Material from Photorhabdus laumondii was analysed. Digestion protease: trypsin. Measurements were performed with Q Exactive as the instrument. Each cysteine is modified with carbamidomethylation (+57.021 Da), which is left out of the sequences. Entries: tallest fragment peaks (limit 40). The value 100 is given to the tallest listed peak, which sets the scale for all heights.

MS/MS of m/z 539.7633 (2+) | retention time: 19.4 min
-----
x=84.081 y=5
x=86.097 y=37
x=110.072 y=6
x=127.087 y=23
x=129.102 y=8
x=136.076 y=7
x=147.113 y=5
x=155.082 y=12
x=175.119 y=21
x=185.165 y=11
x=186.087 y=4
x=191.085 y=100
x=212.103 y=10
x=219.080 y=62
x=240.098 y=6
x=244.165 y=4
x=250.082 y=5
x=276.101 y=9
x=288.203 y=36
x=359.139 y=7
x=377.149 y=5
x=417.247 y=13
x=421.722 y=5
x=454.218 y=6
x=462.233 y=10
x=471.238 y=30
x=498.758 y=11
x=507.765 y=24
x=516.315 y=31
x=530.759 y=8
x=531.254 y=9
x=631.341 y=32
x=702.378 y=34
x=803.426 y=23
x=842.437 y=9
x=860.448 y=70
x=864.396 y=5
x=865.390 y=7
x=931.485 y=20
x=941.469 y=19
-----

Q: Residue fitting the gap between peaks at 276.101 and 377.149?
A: The gap amounts to 101.048; the matching residue is threonine (T) at residue mass 101.048.

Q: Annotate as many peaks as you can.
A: 175.119 (y(1) +R); 288.203 (y(2) +I); 417.247 (y(3) +E); 516.315 (y(4) +V); 631.341 (y(5) +D); 702.378 (y(6) +A); 803.426 (y(7) +T); 860.448 (y(8) +G); 931.485 (y(9) +A); 219.080 (b(2) +M(ox)A); 276.101 (b(3) +G); 377.149 (b(4) +T); 842.437 (y(8)-H2O); 421.722 (y(8)-H2O++); 155.082 (b(2)-CH4SO); 212.103 (b(3)-CH4SO); 359.139 (b(4)-H2O); 191.085 (a(2)); 507.765 (p-CH4SO++); 530.759 (p-H2O++); 531.254 (p-NH3++); 86.097 (imm. L/I)

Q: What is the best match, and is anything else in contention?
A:
1. M(ox)AGTADVEIR, probability 99%

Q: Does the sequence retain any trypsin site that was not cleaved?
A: No site was missed.

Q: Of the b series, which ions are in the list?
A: b2, b3 and b4.

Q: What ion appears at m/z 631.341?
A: That peak, m/z 631.341, is y(5): the last 5 residues (DVEIR), charge 1+.